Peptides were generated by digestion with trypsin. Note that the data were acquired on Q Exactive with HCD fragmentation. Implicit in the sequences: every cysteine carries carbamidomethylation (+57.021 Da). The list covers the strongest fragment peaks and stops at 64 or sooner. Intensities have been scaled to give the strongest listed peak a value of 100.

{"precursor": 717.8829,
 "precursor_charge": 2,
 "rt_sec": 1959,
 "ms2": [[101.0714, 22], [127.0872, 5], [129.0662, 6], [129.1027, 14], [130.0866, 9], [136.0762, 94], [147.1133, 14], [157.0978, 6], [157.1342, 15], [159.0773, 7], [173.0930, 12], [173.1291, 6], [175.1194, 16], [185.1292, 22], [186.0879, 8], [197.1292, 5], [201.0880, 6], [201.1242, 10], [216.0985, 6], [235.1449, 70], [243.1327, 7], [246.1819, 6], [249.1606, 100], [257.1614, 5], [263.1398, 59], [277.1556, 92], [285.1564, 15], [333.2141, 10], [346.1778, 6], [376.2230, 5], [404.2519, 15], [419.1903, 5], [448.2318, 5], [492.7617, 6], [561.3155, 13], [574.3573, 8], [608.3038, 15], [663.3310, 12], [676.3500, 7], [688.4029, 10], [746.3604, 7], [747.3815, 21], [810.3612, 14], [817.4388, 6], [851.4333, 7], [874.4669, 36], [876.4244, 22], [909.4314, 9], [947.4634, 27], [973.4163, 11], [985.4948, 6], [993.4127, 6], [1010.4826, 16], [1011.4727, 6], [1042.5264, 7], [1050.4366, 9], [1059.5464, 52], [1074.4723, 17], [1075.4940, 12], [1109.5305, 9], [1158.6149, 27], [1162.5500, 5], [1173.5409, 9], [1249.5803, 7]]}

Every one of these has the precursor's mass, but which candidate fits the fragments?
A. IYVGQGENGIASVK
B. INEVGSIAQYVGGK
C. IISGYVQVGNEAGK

The answer is A. For the b and y ions, the match counts are 12 for A, 1 for B and 1 for C.

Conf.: 99%
Marked peaks: 101.07 imm Q | 129.10 y1-H2O | 130.09 y1-NH3 | 136.08 imm Y | 147.11 y1 | 157.10 int. VG | 159.08 int. AS | 186.09 int. GQ | 235.14 int. YV-CO | 246.18 y2 | 249.16 a2 | 263.14 int. YV | 277.16 b2 | 285.16 int. VGQ | 333.21 y3 | 376.22 b3 | 404.25 y4 | 492.76 y10-H2O²⁺ | 574.36 y6 | 688.40 y7 | 817.44 y8 | 874.47 y9 | 985.49 y10-NH3 | 1042.53 y11-NH3 | 1059.55 y11 | 1158.61 y12
Another precursor seems to contribute: LASSQAEADTWVR (2+, m/z 717.35): 175.12 y1 | 185.13 b2 | 561.32 y4 | 747.38 y6 | 876.42 y7 | 947.46 y8 | 1162.55 y10 | 1249.58 y11